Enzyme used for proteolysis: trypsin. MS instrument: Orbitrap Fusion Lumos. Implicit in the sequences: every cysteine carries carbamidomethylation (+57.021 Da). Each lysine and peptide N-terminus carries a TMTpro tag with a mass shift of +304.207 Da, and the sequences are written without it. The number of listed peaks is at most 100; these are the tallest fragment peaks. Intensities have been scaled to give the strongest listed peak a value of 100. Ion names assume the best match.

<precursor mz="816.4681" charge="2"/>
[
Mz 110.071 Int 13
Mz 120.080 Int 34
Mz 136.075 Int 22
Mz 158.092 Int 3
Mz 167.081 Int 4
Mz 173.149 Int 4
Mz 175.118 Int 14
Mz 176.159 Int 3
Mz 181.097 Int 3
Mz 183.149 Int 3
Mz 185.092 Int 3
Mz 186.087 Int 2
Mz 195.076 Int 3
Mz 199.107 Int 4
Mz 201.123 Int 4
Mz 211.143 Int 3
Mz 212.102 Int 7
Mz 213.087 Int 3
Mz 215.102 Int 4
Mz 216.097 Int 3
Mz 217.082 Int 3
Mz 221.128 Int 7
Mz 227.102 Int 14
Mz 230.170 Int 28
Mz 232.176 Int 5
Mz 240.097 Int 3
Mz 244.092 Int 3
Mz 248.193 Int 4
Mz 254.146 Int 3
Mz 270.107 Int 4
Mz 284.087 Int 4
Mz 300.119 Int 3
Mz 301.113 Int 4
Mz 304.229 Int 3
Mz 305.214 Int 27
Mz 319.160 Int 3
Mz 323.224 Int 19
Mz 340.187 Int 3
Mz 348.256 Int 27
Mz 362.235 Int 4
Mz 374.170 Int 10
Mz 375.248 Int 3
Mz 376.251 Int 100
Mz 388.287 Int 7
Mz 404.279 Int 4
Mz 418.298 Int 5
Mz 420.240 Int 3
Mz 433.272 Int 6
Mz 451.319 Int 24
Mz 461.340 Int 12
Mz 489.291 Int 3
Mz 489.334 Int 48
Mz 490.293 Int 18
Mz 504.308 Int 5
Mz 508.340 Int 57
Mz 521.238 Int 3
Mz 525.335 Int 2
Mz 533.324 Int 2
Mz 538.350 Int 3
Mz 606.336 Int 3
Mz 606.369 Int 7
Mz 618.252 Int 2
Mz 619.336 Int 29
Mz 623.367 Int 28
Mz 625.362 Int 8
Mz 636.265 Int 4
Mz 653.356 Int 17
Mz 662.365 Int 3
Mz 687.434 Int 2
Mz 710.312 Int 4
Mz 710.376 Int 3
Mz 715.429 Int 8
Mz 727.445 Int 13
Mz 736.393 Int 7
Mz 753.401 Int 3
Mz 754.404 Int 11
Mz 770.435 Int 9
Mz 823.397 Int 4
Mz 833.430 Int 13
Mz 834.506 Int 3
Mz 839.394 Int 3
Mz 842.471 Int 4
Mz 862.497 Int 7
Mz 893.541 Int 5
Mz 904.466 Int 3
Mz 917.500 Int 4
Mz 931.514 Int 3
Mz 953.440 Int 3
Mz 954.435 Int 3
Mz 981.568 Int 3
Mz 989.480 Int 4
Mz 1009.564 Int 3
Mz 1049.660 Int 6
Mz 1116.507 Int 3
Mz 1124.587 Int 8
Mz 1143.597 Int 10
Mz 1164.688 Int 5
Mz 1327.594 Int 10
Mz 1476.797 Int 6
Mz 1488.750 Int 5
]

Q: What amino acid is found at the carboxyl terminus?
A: It is lysine (K).

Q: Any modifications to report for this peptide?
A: Yes. Modification entry: deamidation on N7.

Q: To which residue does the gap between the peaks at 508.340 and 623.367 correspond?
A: The gap equals 115.027 and corresponds to asparagine (N) with deamidation, which has a residue mass of 115.027.

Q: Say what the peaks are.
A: 451.32: y1 +K, 508.34: y2 +G, 623.37: y3 +N[Deamidated], 770.44: y4 +F, 917.50: y5 +F, 1143.60: y7 +PE, 376.25: b1 +A, 489.33: b2 +L, 715.43: b4 +PE, 862.50: b5 +F, 1009.56: b6 +F, 1124.59: b7 +N[Deamidated], 606.34: y3-17, 753.40: y4-17, 348.26: a1, 461.34: a2, 687.43: a4, 834.51: a5, 981.57: a6, 183.15: LP-28 internal, 199.11: PE-28 internal, 211.14: LP internal, 227.10: PE internal, 340.19: LPE internal, 374.17: PEF internal, 521.24: PEFF internal, 636.27: PEFFN[Deamidated] internal, 120.08: Imm-F, 305.21: tag ion

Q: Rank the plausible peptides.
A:
1) ALPEFFN[Deamidated]GK [very high, 99%]

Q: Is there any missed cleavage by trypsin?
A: It has none.